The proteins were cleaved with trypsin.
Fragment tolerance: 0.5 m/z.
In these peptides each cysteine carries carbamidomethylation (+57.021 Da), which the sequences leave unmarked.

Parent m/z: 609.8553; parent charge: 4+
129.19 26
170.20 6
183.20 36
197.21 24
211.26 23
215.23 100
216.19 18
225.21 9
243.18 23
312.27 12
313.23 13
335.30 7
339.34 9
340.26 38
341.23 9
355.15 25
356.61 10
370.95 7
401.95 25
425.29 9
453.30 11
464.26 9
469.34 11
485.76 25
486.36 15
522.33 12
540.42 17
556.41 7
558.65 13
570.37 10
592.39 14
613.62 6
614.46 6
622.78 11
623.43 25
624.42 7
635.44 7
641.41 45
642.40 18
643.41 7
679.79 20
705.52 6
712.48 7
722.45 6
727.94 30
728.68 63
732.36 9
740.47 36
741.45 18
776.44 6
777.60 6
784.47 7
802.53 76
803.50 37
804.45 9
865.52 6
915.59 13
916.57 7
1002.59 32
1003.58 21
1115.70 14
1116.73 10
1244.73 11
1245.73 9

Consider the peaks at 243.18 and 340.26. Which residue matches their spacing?
The observed gap, 97.08, agrees with the residue mass of proline (P), 97.05.

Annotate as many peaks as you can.
335.30 [y3 +TSK] | 464.26 [y4 +E] | 592.39 [y5 +K] | 705.52 [y6 +L] | 802.53 [y7 +P] | 401.95 [y7 2+] | 915.59 [y8 +L] | 1002.59 [y9 +S] | 1115.70 [y10 +I] | 558.65 [y10 2+] | 1244.73 [y11 +E] | 679.79 [y12 2+ +L] | 727.94 [y13 2+ +P] | 485.76 [y13 3+] | 732.36 [y21 3+] | 243.18 [b2 +EI] | 340.26 [b3 +P] | 356.61 [b7 2+] | 540.42 [b11 2+] | 129.19 [y1-H2O] | 225.21 [b2-H2O] | 865.52 [b9-H2O] | 215.23 [a2] | 312.27 [a3] | 803.50 [y7 13C] | 916.57 [y8 13C] | 1003.58 [y9 13C] | 1116.73 [y10 13C] | 1245.73 [y11 13C]

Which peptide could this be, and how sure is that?
EIPSKGVTAVPLEISLPLKETSK
Reliability: 99%